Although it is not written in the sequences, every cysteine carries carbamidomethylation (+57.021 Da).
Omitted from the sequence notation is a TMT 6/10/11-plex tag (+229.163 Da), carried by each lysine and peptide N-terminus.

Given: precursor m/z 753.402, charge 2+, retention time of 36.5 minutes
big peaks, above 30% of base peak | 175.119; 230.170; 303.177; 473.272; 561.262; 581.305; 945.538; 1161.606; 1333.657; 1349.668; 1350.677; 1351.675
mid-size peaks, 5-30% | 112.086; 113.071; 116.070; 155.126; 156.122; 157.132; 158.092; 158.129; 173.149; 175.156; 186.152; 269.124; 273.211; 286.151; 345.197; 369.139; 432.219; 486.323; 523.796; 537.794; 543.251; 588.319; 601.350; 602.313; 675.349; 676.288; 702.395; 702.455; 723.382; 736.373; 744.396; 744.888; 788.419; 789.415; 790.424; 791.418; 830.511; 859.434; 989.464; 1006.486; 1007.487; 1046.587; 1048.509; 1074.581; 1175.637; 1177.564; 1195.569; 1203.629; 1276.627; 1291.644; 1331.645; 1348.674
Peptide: DKQDEEQR - 99%
Calculated monoisotopic mass: 1504.7887 Da | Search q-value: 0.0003 | Protein match: Calreticulin (CALR, P27797) | Protein positions: 359-366
Peaks accounted for: {"y1": 175.12, "y2": 303.18, "y3": 432.22, "y4": 561.26, "y5": 676.29, "y7": 1161.61, "y7++": 581.31, "b1": 345.20, "b2": 702.46, "b3": 830.51, "b4": 945.54, "b4++": 473.27, "b5": 1074.58, "b5++": 537.79, "b6": 1203.63, "b6++": 602.31, "y1-NH3": 158.09, "y2-NH3": 286.15, "y4-H2O": 543.25, "a5": 1046.59, "precursor-H2O++": 744.40, "precursor-NH3++": 744.89, "KQ internal": 486.32, "KQD internal": 601.35, "imm(R-NH3)": 112.09, "intact tag": 230.17}

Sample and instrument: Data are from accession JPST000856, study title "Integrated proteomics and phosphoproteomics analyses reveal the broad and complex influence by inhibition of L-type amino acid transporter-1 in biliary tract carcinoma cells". The specimen is from Homo sapiens. Sample details: strain: HuCCT1; material: biliary tract cancer cells; extract: whole proteome. The digestion used trypsin. MS used: Q Exactive.